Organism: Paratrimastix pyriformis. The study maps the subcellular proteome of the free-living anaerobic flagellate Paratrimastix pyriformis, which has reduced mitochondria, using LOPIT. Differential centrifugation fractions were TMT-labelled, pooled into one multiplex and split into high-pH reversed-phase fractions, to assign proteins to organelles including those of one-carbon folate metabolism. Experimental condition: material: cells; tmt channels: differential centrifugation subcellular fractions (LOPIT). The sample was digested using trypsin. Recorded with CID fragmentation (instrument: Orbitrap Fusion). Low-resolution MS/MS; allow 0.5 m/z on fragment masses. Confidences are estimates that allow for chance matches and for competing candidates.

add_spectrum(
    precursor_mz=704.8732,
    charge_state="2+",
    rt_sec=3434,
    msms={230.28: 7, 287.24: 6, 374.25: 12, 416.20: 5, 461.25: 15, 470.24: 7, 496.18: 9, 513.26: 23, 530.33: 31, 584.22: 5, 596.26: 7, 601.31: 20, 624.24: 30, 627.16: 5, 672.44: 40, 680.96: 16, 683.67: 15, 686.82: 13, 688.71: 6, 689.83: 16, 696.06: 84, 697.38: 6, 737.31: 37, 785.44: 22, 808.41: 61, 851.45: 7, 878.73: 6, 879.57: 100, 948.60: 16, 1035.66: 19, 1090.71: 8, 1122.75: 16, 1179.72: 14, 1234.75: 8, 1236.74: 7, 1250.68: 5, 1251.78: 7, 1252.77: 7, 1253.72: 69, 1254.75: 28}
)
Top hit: (+229.16)-GSSYLAAPNGSR
Assignment confidence: secure
PTMs: a TMT 6/10/11-plex tag on the N-terminus | Molecular formula: C57[13C]4H98N17[15N]O20 | Calculated mass: 1407.7309 Da | Matched intensity: 70% | Cleavages seen: 9 of 11 | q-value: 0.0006 | Protein match: Beta-alanine synthase (PAPYR_7641, A0ABQ8UCJ0) | Species: Paratrimastix pyriformis | Termini: one end was not made by the enzyme | Residues whose order the peaks leave open: P8-N9, G10-S11
Ion assignments: b1 (287.24); b2 (374.25); y4-NH3 (416.20); b3 (461.25); y5-NH3 (513.26); y5 (530.33); y6-NH3 (584.22); a4 (596.26); y6 (601.31); b4 (624.24); y7 (672.44); p-H2O++ (696.06); b5 (737.31); y8 (785.44); b6 (808.41); a7 (851.45); b7 (879.57); y9 (948.60); y10 (1035.66); b9 (1090.71); y11 (1122.75); b11 (1234.75)